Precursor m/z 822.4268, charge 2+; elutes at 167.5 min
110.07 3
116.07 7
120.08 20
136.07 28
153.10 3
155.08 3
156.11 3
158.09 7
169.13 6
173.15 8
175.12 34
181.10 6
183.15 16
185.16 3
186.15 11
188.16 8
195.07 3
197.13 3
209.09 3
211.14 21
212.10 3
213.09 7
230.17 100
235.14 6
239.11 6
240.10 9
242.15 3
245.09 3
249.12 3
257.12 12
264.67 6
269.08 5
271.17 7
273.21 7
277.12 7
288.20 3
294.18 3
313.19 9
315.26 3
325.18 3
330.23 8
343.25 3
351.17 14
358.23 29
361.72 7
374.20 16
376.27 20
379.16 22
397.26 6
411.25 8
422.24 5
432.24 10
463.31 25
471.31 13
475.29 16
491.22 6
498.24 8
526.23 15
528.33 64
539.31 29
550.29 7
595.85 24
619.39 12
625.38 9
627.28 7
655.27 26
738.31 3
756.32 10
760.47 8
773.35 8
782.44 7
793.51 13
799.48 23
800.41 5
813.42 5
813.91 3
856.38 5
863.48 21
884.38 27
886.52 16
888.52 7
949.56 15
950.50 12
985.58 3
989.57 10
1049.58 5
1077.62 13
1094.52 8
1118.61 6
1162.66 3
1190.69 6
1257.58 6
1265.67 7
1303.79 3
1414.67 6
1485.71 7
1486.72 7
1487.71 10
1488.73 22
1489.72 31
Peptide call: [+229.1629]-C[+45.9877]FETQPLYVIR 99%
Calculated monoisotopic mass: 1642.8414 Da
Share of listed intensity explained: 36%
Bonds covered: 9 of 10
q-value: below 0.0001
Neutral mass: 1642.839 Da
Order not fixed by the main ion series: P6-L7
Interpreted peaks: {"tag ion": 230.17, "y1+": 175.12, "immonium Y": 136.07, "b5+": 884.38, "b3+": 655.27, "b1+": 379.16, "immonium F": 120.08, "int(PLY)": 374.20, "b2+": 526.23, "a1+": 351.17, "y8+": 989.57, "b4+": 756.32, "b7+": 1094.52, "y6+": 760.47, "a2+": 498.24, "y2-NH3+": 271.17, "a3+": 627.28, "y1-NH3+": 158.09, "y7+": 888.52, "y10+": 1265.67, "y9+": 1118.61, "b8+": 1257.58, "a5+": 856.38, "parent-H2O++": 813.42, "parent-NH3++": 813.91, "b4-H2O+": 738.31, "y2+": 288.20}

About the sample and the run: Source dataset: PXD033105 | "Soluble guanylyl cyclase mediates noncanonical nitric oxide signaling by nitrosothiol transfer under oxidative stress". Species listed for the study: Mus musculus and Rattus norvegicus. Enzymatic digestion was performed using trypsin. MS used: Q Exactive HF.